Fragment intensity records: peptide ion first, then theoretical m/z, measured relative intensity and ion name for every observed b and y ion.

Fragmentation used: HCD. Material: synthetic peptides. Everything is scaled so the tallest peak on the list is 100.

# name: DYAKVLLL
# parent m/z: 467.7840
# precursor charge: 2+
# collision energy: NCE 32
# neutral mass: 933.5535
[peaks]
132.102[100] y1
245.186[32] y2
279.098[34] b2
350.135[19] b3
478.230[19] b4
577.298[61] b5
585.433[15] y5
656.471[41] y6
690.382[93] b6
803.466[15] b7

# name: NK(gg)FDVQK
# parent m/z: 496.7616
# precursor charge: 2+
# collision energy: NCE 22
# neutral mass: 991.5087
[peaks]
147.113[27] y1
275.171[11] y2
357.188[50] b2
374.240[17] y3
439.740[67] y6^2
489.267[16] y4
504.257[9] b3
619.283[9] b4
636.335[100] y5
718.352[7] b5
846.410[20] b6
878.473[11] y6

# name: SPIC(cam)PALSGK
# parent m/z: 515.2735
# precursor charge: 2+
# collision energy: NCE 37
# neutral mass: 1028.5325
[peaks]
147.113[20] y1
185.092[50] b2
204.134[17] y2
291.166[43] y3
298.176[19] b3
366.689[4] y7^2
404.250[24] y4
458.207[8] b4
471.758[15] y9^2
475.287[11] y5
572.340[100] y6
626.297[3] b6
732.371[67] y7
739.381[1] b7
845.455[25] y8

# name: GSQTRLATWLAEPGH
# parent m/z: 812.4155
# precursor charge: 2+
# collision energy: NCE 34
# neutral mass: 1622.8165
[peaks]
156.077[95] y1
213.098[32] y2
310.151[100] y3
439.194[3] y4
501.262[2] b9^2
510.231[3] y5
530.268[3] b5
623.315[2] y6
643.352[2] b6
714.389[3] b7
815.437[5] b8
1001.516[10] b9
1114.600[8] b10
1185.637[11] b11
1314.680[40] b12
1468.754[7] b14

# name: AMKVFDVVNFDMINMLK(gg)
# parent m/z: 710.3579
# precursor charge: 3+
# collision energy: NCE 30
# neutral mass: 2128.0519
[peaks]
203.085[2] b2
261.156[100] y1
331.180[6] b3
374.240[49] y2
396.210[3] b7^2
430.248[9] b4
505.280[21] y3
576.299[3] b10^2
577.317[9] b5
619.323[25] y4
633.813[4] b11^2
692.344[27] b6
732.407[16] y5
791.412[66] b7
863.448[15] y6
878.417[4] b15^2
890.480[27] b8
978.475[24] y7
1004.523[16] b9
1125.543[10] y8
1239.586[10] y9
1266.619[8] b11

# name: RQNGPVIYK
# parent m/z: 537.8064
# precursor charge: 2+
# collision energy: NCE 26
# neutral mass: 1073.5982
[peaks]
147.113[28] y1
277.146[5] b5^2
310.176[65] y2
326.680[6] b6^2
383.222[9] b7^2
423.260[11] y3
652.353[47] b6
765.437[100] b7
928.500[42] b8

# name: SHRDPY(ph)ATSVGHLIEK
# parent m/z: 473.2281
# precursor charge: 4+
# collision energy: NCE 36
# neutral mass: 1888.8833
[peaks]
147.113[100] y1
191.103[9] b3^2
225.098[62] b2
248.617[69] b4^2
276.155[44] y2
297.143[14] b5^2
320.195[24] y5^2
348.706[26] y6^2
389.239[33] y3
418.658[65] b6^2
454.177[44] b7^2
463.530[26] b12^3
465.562[9] y12^3
496.226[93] b4
502.324[47] y4
504.700[12] b8^2
548.216[11] b9^2
626.261[43] b11^2
639.382[9] y5
694.791[20] b12^2
696.404[44] y6
907.346[12] b7
1251.515[11] b11

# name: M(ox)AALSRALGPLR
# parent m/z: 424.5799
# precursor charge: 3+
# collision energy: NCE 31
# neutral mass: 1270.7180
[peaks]
175.119[24] y1
193.132[5] y3^2
219.080[12] b2
221.642[2] y4^2
288.203[3] y2
290.117[5] b3
385.256[10] y3
391.753[4] y7^2
435.269[44] y8^2
442.277[26] y4
491.811[57] y9^2
527.330[100] y10^2
555.361[7] y5
562.849[56] y11^2
626.398[9] y6

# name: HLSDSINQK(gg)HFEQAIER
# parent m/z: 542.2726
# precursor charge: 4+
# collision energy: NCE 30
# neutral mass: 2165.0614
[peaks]
175.119[13] y1
209.126[2] y3^2
251.150[31] b2
304.162[20] y2
308.674[1] y5^2
327.166[1] b6^2
338.182[4] b3
384.188[1] b7^2
417.246[22] y3
446.730[3] y7^2
448.217[1] b8^2
453.209[25] b4
467.241[1] y10^3
474.569[2] b11^3
488.283[32] y4
505.255[8] y11^3
515.259[15] y8^2
517.583[2] b12^3
540.241[100] b5
542.950[2] y12^3
569.286[3] b9^2
571.960[2] y13^3
610.303[2] y14^3
616.341[22] y5
636.328[33] y9^2
637.815[5] b10^2
639.313[3] y15^3
653.325[19] b6
700.357[17] y10^2
711.350[3] b11^2
745.384[17] y6
757.379[66] y11^2
767.368[10] b7
775.871[4] b12^2
813.921[3] y12^2
857.437[3] y13^2
875.419[3] b14^2
892.452[17] y7
895.427[3] b8
914.950[2] y14^2
958.466[3] y15^2
1029.511[17] y8

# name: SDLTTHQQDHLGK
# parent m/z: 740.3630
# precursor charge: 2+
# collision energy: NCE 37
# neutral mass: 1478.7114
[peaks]
147.113[23] y1
203.066[46] b2
204.134[100] y2
316.150[33] b3
317.218[57] y3
417.198[26] b4
454.277[48] y4
481.744[32] y8^2
532.268[19] y9^2
569.304[14] y5
582.257[34] b10^2
655.305[20] b6
697.363[24] y6
783.363[22] b7
825.421[36] y7
911.422[20] b8
962.480[41] y8
1026.449[68] b9
1063.528[28] y9
1163.508[26] b10
1276.592[7] b11

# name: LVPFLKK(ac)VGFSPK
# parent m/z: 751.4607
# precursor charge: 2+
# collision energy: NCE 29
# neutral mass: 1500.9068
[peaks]
213.160[3] b2
244.166[3] y2
331.198[2] y3
535.287[2] y5
596.858[2] y10^2
634.356[3] y6
645.384[100] y11^2
694.919[3] y12^2
804.461[3] y7
932.556[4] y8
1045.641[3] y9
1289.762[11] y11

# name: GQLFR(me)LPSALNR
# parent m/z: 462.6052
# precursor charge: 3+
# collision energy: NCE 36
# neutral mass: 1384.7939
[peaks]
175.119[22] y1
186.087[42] b2
289.162[6] y2
299.171[5] b3
329.188[9] y6^2
402.246[10] y3
470.788[12] y8^2
473.283[13] y4
544.322[65] y9^2
560.315[30] y5
600.864[100] y10^2
616.357[6] b5
657.368[61] y6
729.441[1] b6
770.452[20] y7
913.525[2] b8